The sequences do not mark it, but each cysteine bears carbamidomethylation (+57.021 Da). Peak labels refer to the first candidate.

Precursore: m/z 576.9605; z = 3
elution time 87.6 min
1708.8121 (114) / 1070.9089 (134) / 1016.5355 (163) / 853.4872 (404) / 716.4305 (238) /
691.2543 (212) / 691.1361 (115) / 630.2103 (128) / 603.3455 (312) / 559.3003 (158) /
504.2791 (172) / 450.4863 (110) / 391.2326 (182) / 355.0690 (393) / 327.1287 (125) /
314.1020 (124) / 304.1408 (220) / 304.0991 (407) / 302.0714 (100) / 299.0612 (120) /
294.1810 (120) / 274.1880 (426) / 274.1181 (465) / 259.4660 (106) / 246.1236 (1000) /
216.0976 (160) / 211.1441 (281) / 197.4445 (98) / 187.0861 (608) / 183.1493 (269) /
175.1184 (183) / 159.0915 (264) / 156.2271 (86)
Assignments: 175.1184: y1 +R; 274.1880: y2 +V; 504.2791: y4 +TE; 603.3455: y5 +V; 716.4305: y6 +L; 853.4872: y7 +H; 274.1181: b2 +SW; 246.1236: a2; 183.1493: internal PL-CO; 211.1441: internal PL; 327.1287: internal NDP; 159.0915: immonium W
Proposed peptides:
1. SWNDPLYHLVTEVR [0.99]
Calculated monoisotopic mass: 1727.8631 Da | Precursor error: -2.0 ppm | Matched intensity: 52% | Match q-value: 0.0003 | Order taken from the database: S1-W2, N3-Y7, T11-E12

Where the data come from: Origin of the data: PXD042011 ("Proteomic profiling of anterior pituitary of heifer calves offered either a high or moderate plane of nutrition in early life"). The material is from Bos taurus. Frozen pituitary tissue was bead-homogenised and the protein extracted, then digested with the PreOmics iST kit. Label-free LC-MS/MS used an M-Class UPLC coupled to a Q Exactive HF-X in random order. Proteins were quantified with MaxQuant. The sample: material: anterior pituitary; time: 21 weeks of age. The proteins had been digested by trypsin. The method of fragmentation was HCD.